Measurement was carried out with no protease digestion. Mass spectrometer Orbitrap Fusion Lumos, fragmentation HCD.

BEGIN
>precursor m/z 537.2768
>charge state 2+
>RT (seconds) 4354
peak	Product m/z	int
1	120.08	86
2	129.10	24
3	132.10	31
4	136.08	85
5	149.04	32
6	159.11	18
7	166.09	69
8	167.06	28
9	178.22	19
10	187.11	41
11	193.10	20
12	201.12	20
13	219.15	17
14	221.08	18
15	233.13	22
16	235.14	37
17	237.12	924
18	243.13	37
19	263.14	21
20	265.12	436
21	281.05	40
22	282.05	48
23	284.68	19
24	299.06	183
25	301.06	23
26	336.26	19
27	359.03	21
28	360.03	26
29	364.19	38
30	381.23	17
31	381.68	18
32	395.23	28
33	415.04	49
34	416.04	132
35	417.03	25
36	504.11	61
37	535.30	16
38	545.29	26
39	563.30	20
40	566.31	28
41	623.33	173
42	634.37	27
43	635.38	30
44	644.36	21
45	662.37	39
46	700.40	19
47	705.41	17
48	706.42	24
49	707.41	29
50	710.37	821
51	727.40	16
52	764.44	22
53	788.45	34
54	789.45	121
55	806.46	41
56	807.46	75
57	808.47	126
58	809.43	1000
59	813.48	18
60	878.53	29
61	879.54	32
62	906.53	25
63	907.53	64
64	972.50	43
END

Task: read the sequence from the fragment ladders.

With a charge of 2+, the precursor at m/z 537.2768 amounts to 1072.539 Da as a neutral molecule.

Starting from water plus a proton (19.018), the y series reads from the C-terminus:
y1 166.09: +147.07 = F
y 566.31: +400.22 = a gap of unknown composition
y 623.33: +57.02 = G
y 710.37: +87.04 = S
y 809.43: +99.06 = V
y 972.50: +163.07 = Y
MH+ exceeds the last y ion by 101.05, corresponding to T

b series, read from the N-terminus, beginning at a proton (1.007):
b2 265.12: +264.11 = a gap that fits T + Y (order open)
b3 364.19: +99.07 = V

Partial sequence: TYVSG{400.22}F.

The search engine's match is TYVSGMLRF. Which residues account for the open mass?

400.22: MLR, 400.226 by calculation
Whole peptide: calculated 1072.538 Da, measured 1072.539.

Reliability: very strong, 99%
Annotated peaks: 166.09 (y1) | 566.31 (y4) | 623.33 (y5) | 710.37 (y6) | 809.43 (y7) | 972.50 (y8) | 265.12 (b2) | 364.19 (b3) | 237.12 (a2) | 159.11 (int. VS-CO) | 187.11 (int. VS) | 235.14 (int. YV-CO) | 263.14 (int. YV) | 120.08 (immonium F) | 136.08 (immonium Y)